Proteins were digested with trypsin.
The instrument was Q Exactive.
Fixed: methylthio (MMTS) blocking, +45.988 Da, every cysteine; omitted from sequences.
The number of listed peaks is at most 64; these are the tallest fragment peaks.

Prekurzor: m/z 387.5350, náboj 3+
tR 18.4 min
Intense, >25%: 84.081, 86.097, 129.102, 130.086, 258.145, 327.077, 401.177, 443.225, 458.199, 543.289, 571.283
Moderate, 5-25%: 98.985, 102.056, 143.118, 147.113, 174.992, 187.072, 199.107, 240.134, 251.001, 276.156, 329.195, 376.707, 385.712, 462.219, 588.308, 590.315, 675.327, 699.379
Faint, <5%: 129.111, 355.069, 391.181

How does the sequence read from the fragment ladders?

Precursor record: m/z 387.5350 | charge 3+ | neutral mass 1159.583 Da.

Stepping through the y ions from the C-terminus, beginning from water plus a proton (19.018):
y1 147.113: +128.095 = K
y2 276.156: +129.043 = E
y3 391.181: +115.025 = D
y4 462.219: +71.038 = A
y5 590.315: +128.096 = K
What remains between the final y ion and the whole peptide (MH+)? 570.28 = a gap, left open

b ions in order from the N-terminus, measured from a proton (1.007):
b? 401.177: +400.170 = a gap, left open
b? 458.199: +57.022 = G
b? 571.283: +113.084 = L/I
b? 699.379: +128.096 = K

The steps fix [gap 400.170]GLKADEK, where a mass stands for residues that they leave open. L stands for leucine or isoleucine, which have the same mass.

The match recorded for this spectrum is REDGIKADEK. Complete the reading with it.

400.170: RED, 400.171 by calculation
Its calculated mass is 1159.583 Da, and the precursor gives 1159.583.

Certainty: 99%
Annotated peaks: y1-H2O 129.102, imm(K-NH3) 84.081, y2-H2O 258.145, b4 458.199, a5 543.289, b5 571.283, imm(L/I) 86.097, b3 401.177, y1-NH3 130.086, b8++ 443.225, y1 147.113, y2 276.156, y4 462.219, y5 590.315, b7-H2O++ 376.707, imm(E) 102.056, b6 699.379, int(AD) 187.072, b7++ 385.712, y3 391.181, a1 129.111